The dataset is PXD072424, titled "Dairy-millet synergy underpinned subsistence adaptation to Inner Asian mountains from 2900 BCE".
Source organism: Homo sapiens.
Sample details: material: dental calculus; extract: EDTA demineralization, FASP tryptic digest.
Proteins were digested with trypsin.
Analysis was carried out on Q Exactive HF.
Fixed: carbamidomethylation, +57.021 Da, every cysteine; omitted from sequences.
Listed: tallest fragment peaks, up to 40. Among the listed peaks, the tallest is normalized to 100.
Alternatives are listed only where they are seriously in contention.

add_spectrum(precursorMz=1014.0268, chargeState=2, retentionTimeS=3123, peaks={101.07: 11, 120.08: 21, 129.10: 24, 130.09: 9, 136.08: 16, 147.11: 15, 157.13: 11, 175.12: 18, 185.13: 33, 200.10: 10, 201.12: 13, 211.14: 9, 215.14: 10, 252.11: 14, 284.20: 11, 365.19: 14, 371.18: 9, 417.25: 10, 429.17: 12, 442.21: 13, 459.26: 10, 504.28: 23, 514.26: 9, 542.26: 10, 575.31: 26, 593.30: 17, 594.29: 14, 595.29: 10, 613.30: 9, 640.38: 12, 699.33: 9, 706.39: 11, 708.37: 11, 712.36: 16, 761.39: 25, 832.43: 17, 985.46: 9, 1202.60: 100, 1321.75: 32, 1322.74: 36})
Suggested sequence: no peptide assigned